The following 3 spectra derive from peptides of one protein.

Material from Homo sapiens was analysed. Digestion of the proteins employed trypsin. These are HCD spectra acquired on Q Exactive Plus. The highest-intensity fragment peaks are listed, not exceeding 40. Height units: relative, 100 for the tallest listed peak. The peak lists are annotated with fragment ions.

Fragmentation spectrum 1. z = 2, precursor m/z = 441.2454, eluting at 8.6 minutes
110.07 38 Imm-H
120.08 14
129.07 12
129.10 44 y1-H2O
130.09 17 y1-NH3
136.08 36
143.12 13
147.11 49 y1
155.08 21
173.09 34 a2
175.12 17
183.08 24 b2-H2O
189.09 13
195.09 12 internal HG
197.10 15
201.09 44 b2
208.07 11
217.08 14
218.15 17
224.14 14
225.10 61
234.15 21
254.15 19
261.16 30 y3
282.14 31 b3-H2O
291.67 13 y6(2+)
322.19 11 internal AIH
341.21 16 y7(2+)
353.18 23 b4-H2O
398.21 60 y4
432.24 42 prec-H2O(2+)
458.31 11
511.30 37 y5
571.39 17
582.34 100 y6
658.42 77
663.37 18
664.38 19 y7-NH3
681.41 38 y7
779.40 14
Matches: {"EAVAIHGGK": "99%"}

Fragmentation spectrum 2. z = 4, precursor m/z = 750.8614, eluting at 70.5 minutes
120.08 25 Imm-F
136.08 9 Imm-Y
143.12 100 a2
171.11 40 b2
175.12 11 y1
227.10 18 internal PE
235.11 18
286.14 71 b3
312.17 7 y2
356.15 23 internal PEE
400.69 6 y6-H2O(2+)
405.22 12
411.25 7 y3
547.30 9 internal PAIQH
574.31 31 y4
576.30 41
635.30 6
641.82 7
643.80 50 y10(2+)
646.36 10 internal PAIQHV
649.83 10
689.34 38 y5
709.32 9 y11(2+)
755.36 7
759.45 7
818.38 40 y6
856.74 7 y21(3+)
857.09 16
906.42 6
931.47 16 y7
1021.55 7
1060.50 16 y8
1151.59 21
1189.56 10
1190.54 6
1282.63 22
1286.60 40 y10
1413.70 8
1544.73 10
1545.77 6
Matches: {"GLDFPAIQHVINYDMPEEIEN[Deamidated]YVHR": "99%"}

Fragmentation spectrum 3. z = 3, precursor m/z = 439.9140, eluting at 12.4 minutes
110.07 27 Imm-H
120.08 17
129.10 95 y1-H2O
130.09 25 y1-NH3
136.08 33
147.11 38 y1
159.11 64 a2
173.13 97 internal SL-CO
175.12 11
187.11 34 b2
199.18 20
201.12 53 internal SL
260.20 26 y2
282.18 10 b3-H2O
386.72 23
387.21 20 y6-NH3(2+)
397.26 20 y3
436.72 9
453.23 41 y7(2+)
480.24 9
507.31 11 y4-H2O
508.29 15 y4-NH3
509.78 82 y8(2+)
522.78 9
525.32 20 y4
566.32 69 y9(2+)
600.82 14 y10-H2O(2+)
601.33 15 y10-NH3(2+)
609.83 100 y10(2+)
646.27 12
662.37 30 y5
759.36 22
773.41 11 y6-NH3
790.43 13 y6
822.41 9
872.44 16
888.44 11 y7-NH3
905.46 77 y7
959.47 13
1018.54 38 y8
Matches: {"VSLLDQHQHLK": "99%"}

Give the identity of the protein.
Probable ATP-dependent RNA helicase DDX41 (DDX41, Q9UJV9).

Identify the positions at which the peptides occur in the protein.
VSLLDQHQHLK (85-95), EAVAIHGGK (458-466), GLDFPAIQHVINYDMPEEIENYVHR (495-519).

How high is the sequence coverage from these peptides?
They cover 7% of the protein, 45 of its 622 residues.